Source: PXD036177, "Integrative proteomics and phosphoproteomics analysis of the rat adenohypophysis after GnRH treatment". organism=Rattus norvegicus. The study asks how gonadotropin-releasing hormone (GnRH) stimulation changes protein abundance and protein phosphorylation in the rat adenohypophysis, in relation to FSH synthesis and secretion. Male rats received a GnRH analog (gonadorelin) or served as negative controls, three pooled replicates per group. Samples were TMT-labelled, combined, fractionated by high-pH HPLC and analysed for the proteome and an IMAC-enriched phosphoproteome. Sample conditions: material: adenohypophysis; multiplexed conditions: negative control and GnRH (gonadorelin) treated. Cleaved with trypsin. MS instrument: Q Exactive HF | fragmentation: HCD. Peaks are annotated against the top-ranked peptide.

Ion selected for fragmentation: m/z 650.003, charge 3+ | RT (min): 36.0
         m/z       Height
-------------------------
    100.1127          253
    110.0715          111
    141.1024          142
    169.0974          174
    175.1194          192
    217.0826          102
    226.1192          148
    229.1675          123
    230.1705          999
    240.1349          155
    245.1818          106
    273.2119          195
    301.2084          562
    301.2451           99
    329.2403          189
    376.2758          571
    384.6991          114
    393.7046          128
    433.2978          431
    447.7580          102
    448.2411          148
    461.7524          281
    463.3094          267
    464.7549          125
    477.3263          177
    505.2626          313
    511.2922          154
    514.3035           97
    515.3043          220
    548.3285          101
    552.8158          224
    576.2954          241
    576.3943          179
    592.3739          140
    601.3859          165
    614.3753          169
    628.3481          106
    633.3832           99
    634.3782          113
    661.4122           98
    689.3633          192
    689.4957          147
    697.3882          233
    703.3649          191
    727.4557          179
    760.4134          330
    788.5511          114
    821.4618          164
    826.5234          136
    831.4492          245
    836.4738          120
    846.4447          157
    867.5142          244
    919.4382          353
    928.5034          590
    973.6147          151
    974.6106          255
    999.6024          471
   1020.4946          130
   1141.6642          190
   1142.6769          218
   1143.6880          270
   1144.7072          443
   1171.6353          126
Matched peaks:
ion	m/z
y1	175.1194
whole tag	230.1705
internal-PAA	240.1349
b2	448.2411
y8(2+)	464.7549
b3	505.2626
y4	576.2954
b5	703.3649
y6	760.4134
y7	831.4492
b7	919.4382
y8	928.5034
b8	1020.4946
Rank 1: (+229.16)-MSGPTTDTPAAIQIC(+57.02)R, 99%
Modified residues: a TMT 6/10/11-plex tag on the N-terminus and carbamidomethylation on C15
Molecular formula: C78[13C]4H139N22[15N]O27S2
Monoisotopic mass: 1946.9757 Da
Explained intensity: 29%
Neutral mass: 1946.987 Da